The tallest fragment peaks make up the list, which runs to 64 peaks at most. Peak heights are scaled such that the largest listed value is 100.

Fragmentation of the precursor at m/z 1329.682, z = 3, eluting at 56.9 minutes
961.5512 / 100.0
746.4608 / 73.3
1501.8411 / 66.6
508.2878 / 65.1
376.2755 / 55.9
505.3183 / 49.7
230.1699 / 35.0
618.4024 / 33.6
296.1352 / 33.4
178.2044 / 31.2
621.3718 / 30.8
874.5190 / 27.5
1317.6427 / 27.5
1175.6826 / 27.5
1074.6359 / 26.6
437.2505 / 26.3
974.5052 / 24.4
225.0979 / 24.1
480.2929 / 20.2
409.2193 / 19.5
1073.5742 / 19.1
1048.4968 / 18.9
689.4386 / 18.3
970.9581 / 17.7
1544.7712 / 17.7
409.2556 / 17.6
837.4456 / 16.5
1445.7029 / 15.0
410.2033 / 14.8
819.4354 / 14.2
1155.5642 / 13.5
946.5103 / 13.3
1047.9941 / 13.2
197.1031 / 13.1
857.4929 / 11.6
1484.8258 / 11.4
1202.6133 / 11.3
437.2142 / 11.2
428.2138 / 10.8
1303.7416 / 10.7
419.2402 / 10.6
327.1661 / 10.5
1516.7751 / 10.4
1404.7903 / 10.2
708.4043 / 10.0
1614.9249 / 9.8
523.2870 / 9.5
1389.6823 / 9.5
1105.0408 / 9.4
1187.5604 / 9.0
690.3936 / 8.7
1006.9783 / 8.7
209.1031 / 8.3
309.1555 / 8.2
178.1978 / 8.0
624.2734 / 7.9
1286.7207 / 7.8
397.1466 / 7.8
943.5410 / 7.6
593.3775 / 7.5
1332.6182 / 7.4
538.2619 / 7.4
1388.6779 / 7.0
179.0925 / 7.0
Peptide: VISHAISEHVEDAGVHSGDATLM(+15.99)LPTQTISQGAIEK(+229.16)
Certainty: 0.99
Alternatives: nothing close
Mods: oxidation on M23 and a TMT 6/10/11-plex tag on K36
Elemental formula: C168[13C]4H281N46[15N]O59S
Theoretical neutral mass: 3986.0258 Da
Share of listed intensity explained: 89%
Cleavages seen: 26 of 35
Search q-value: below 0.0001
Protein's organism: Mus musculus
Neutral mass: 3986.024 Da
Order taken from the database: V1-H4, H16-D19, A20-M23
Peak labels:
ion	m/z
internal SH-CO	197.1031
internal HA	209.1031
internal SH	225.0979
tag ion	230.1699
internal SHA	296.1352
internal PTQ-H2O	309.1555
internal PTQ	327.1661
y1	376.2755
internal HSGD	397.1466
internal ISHA	409.2193
a4	409.2556
b4-H2O	419.2402
internal PTQT	428.2138
b4	437.2505
a5	480.2929
y2	505.3183
b5	508.2878
a6	593.3775
y3	618.4024
b6	621.3718
y4	689.4386
b7-H2O	690.3936
b7	708.4043
y5	746.4608
b8-H2O	819.4354
b8	837.4456
y6-NH3	857.4929
y6	874.5190
y7-H2O	943.5410
a9	946.5103
y7	961.5512
b19++	970.9581
b9	974.5052
b21-H2O++	1047.9941
b21-H2O++ isotope	1048.4968
b10	1073.5742
y8	1074.6359
y9	1175.6826
b11	1202.6133
y10-NH3	1286.7207
y10	1303.7416
b12	1317.6427
b13	1388.6779
b13 isotope	1389.6823
y11	1404.7903
b14	1445.7029
y12-NH3	1484.8258
y12	1501.8411
a15	1516.7751
b15	1544.7712
y13	1614.9249

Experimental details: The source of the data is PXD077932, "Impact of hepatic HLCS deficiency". Material from Mus musculus was analysed. Sample details: run type: fraction series; material: liver; genotype: Hlcs floxed; time: 24 h fasted; tmt mix: eGFP-injected control and iCre-injected Hlcs liver knockout; fraction: 15. The peptides result from digestion with trypsin. Fragment spectra were generated by HCD and measured on Orbitrap Fusion Lumos.